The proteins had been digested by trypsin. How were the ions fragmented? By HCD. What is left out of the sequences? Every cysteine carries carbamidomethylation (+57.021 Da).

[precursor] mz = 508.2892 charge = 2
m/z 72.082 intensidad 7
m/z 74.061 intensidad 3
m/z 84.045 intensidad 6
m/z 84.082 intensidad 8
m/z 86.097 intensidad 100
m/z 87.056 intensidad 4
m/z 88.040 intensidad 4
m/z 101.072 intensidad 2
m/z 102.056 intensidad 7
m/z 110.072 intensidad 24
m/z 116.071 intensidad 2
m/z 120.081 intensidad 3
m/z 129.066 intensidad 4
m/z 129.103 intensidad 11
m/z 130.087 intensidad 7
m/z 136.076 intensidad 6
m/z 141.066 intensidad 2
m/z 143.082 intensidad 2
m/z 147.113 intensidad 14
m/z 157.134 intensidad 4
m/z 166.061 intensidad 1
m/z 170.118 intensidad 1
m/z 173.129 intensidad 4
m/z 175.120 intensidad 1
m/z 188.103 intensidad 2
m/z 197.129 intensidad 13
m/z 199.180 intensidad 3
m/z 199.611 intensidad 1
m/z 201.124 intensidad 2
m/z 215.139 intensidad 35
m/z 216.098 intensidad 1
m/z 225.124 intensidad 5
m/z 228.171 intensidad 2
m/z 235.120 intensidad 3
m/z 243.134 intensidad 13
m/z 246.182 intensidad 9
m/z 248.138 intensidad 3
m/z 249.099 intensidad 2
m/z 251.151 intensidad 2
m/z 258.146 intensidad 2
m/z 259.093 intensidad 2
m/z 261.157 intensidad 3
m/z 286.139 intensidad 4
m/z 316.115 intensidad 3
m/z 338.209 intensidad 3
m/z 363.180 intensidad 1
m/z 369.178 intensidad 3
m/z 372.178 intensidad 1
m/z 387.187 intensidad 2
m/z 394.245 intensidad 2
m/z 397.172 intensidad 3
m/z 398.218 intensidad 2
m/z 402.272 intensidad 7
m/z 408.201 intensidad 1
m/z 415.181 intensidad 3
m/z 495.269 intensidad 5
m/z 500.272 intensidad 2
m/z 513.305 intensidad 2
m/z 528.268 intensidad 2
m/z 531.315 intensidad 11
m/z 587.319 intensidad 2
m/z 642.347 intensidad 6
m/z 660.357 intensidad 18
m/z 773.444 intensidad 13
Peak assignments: immonium V (72.082); immonium E-H2O (84.045); immonium K-NH3 (84.082); immonium L/I (86.097); a1 (102.056); y1-H2O (129.103); y1-NH3 (130.087); y1 (147.113); a2 (215.139); b2-H2O (225.124); y2-H2O (228.171); b2 (243.134); y2 (246.182); int. EE (259.093); int. EGV (286.139); int. EEG (316.115); b3-H2O (338.209); int. LEE (372.178); y4 (402.272); int. EEGV (415.181); y5-H2O (513.305); y5 (531.315); y6-H2O (642.347); y6 (660.357); y7 (773.444)
Sequence: ELLEEGVVK (99%)
PTMs: none; Matched intensity: 70%; Order not fixed by the main ion series: E1-L2, G6-V7